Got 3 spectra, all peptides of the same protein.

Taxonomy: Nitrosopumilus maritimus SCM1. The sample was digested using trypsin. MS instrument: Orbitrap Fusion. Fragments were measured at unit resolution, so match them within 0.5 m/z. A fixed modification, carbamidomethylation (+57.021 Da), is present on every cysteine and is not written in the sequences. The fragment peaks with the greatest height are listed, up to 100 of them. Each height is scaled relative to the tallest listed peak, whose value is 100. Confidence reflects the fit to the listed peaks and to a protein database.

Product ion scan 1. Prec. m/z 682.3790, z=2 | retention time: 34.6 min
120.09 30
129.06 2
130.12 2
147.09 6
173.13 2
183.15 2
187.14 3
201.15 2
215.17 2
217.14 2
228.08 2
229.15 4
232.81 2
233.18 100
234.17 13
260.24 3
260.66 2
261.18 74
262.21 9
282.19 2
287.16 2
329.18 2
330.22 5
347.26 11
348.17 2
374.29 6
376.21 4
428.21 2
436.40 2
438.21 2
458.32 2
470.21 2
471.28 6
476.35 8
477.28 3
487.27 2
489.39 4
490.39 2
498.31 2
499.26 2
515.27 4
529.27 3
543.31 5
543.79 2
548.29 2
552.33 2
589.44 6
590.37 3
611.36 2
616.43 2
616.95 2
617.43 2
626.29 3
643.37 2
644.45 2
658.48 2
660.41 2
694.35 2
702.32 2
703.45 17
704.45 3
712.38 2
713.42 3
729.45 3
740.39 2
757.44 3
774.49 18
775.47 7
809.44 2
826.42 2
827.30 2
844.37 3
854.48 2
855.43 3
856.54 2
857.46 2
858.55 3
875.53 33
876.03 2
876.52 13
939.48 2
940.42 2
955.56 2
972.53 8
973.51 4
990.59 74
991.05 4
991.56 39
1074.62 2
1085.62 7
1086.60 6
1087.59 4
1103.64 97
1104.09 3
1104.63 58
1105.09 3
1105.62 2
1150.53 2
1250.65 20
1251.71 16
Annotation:
mz,ion
120.09,F immonium
129.06,y1-H2O
130.12,y1-NH3
147.09,y1
233.18,a2
260.24,y2
261.18,b2
330.22,y3-NH3
347.26,y3
374.29,b3
471.28,b4-H2O
476.35,y4
477.28,y4 isotope
489.39,b4
589.44,y5
590.37,b5
703.45,y6
704.45,y6 isotope
774.49,y7
775.47,b7
857.46,y8-H2O
858.55,y8-NH3
875.53,y8
972.53,y9-H2O
990.59,y9
1085.62,y10-H2O
1103.64,y10
1250.65,y11
1251.71,y11 isotope
Leading candidate: IFLDTANLESIK (very high, 99%)

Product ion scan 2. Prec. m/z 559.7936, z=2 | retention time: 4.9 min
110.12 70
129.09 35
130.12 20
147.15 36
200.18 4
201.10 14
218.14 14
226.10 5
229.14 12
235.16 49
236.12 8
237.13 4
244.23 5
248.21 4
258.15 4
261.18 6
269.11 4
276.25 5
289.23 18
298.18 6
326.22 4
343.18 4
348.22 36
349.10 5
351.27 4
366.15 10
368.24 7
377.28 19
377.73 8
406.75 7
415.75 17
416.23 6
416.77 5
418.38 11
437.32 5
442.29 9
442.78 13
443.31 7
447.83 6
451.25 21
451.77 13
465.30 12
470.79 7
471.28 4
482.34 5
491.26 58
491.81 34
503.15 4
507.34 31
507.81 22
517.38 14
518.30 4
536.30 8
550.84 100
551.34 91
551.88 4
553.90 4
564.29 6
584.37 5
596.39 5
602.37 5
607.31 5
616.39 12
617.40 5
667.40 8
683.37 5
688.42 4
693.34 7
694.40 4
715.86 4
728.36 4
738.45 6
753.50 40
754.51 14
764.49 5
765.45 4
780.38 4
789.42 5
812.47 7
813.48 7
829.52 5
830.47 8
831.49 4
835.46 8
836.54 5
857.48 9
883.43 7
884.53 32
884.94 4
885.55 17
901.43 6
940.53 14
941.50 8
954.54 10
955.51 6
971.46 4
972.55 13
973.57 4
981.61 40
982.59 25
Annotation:
mz,ion
129.09,y1-H2O
147.15,y1
200.18,y2-H2O
201.10,y2-NH3
218.14,y2
235.16,b2
289.23,y3
348.22,b3-H2O
366.15,b3
377.28,y7(2+)
415.75,b7(2+)
418.38,y4
442.78,y8(2+)
451.25,b8(2+)
491.26,y9(2+)
517.38,y5
518.30,y5 isotope
550.84,precursor-H2O(2+)
584.37,b5-H2O
602.37,b5
616.39,y6
617.40,y6 isotope
683.37,b6-H2O
753.50,y7
754.51,y7 isotope
812.47,b7-H2O
830.47,b7
831.49,b7 isotope
883.43,b8-H2O
884.53,y8
901.43,b8
954.54,b9-H2O
955.51,b9-H2O isotope
972.55,b9
973.57,b9 isotope
981.61,y9
982.59,y9 isotope
Leading candidate: HPMHVVEAAK (very high, 99%)

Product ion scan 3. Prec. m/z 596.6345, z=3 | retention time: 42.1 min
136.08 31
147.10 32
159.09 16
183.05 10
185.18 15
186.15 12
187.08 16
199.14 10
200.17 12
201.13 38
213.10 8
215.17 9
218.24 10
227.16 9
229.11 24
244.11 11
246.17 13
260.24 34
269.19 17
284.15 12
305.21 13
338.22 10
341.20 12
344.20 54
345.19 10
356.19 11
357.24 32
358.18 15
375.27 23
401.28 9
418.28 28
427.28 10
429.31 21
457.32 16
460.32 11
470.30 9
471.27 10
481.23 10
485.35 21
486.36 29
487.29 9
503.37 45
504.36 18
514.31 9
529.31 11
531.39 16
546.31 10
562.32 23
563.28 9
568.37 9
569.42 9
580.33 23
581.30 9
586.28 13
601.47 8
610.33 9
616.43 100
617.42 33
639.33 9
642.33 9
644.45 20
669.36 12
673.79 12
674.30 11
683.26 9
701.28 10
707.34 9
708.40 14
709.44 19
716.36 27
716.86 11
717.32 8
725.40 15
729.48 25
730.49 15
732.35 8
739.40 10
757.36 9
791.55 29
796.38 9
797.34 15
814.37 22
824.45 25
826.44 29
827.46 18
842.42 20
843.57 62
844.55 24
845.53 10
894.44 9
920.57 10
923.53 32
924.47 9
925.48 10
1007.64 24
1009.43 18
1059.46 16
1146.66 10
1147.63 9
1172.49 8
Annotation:
mz,ion
147.10,y1
201.13,a2
229.11,b2
260.24,y2
344.20,b3
357.24,y3-H2O
375.27,y3
457.32,b4
485.35,y4-H2O
503.37,y4
504.36,y4 isotope
514.31,b5
616.43,y5
617.42,y5 isotope
642.33,b6
707.34,b13(2+)
729.48,y6
730.49,y6 isotope
739.40,b7-H2O
757.36,b7
796.38,b8-H2O
814.37,b8
843.57,y7
844.55,y7 isotope
1059.46,b10
1146.66,y10
1147.63,y10 isotope
1172.49,b11
Leading candidate: LDDIGQDGMNLIQDIK (very high, 99%)

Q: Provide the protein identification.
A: Probable transaldolase (tal, A9A413).

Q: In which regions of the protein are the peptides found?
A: IFLDTANLESIK (3-14), LDDIGQDGMNLIQDIK (133-148), HPMHVVEAAK (168-177).

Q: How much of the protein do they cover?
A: A total of 38 of 222 residues (17%).